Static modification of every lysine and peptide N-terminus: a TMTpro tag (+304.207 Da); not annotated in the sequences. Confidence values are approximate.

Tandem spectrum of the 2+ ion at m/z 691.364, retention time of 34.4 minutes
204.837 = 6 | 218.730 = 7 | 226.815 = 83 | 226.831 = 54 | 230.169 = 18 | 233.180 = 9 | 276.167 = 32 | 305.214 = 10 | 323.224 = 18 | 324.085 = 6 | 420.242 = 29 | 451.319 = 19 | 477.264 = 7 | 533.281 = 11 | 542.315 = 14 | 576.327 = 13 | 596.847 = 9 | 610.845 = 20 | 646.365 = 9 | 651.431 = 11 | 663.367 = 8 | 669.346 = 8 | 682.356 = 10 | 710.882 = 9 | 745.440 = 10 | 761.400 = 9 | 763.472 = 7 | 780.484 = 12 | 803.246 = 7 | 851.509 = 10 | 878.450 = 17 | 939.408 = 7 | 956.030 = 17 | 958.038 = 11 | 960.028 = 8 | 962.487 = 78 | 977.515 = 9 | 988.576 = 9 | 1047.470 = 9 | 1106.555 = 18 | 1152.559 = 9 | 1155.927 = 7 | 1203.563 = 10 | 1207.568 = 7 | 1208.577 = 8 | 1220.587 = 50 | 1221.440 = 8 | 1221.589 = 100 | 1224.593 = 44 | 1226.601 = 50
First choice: DGVSTNVETR
Reliability: 0.99
Mods: only the fixed ones | Share of listed intensity explained: 24% | Backbone bonds with an ion: 7 of 9 | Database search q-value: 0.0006 | Organism: Bdellovibrio bacteriovorus | Order not fixed by the main ion series: T5-N6, T9-R10
Assignments:
m/z 276.167: y(2)
m/z 305.214: cleaved tag
m/z 420.242: b(1)
m/z 477.264: b(2)
m/z 576.327: b(3)
m/z 663.367: b(4)
m/z 682.356: precursor-H2O^2+
m/z 878.450: b(6)
m/z 962.487: y(9)
m/z 977.515: b(7)
m/z 1106.555: b(8)

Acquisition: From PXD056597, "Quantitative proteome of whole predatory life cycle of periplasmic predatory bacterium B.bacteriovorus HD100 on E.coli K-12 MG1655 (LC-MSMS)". This sample is of Bdellovibrio bacteriovorus HD100 origin. Conditions of this sample: strain: HD100 and K-12 MG1655; material: cell pellet; genotype: wild type; medium: Ca/HEPES buffer. The digesting enzyme was trypsin. Mass spectrometer used: Orbitrap Fusion Lumos.